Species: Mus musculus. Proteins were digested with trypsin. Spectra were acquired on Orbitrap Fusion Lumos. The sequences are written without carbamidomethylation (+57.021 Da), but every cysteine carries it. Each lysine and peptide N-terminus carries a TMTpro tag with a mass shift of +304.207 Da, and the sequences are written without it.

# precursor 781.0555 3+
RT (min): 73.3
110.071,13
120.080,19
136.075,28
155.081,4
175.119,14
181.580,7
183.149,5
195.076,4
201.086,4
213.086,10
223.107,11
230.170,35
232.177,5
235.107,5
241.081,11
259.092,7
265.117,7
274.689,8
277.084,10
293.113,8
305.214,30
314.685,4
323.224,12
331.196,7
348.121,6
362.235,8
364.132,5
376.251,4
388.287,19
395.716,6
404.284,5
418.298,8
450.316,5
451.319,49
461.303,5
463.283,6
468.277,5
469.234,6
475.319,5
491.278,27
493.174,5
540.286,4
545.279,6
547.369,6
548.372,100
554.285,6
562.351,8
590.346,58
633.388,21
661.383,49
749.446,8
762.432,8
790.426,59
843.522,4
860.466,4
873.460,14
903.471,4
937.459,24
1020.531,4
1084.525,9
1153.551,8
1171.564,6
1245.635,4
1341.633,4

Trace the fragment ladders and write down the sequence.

The 3+ precursor ion, m/z 781.0555, has neutral mass 2340.145 Da.

y-ion ladder, read starting at the C-terminus, from H2O plus a proton (19.018):
y1 451.319: +432.301 = K(+304.21)
y2 548.372: +97.053 = P
y4 749.446: +201.074 = a gap (could be N + S, in either order)
What is left from the last y ion to MH+: 1591.71 = a stretch of undetermined residues

Here is the b series, read from the N-terminus and starting from a proton (1.007):
b1 362.235: +361.228 = G with the terminal +304.21
b2 491.278: +129.043 = E
b3 590.346: +99.068 = V
b4 661.383: +71.037 = A
b5 790.426: +129.043 = E
b6 937.459: +147.033 = M(+15.99)
b7 1084.525: +147.066 = F
b8 1171.564: +87.039 = S

From b 1171.564, y 749.446 and the neutral mass: 421.15 = a stretch of undetermined residues

Reading, N- to C-terminus: GEVAEM(ox)FS[421.15][201.074]PK (unresolved stretches are given as masses).

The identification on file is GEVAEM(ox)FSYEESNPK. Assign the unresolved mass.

Gap 421.15 -> YEE (421.149)
Gap 201.074 -> SN (201.075)
Total: 2340.144 Da calculated, 2340.145 Da from the precursor.

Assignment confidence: confident, 99%
Peak labels: 451.319 [y1]; 548.372 [y2]; 274.689 [y2²⁺]; 749.446 [y4]; 362.235 [b1]; 491.278 [b2]; 590.346 [b3]; 661.383 [b4]; 790.426 [b5]; 937.459 [b6]; 1084.525 [b7]; 1171.564 [b8]; 873.460 [b6-CH4SO]; 1020.531 [b7-CH4SO]; 1153.551 [b8-H2O]; 463.283 [a2]; 562.351 [a3]; 633.388 [a4]; 762.432 [a5]; 201.086 [int. AE]; 235.107 [int. FS]; 241.081 [int. EE-H2O]; 259.092 [int. EE]; 265.117 [int. YE-CO]; 277.084 [int. EM(ox)]; 293.113 [int. YE]; 348.121 [int. AEM(ox)]; 120.080 [imm(F)]; 136.075 [imm(Y)]; 305.214 [whole tag]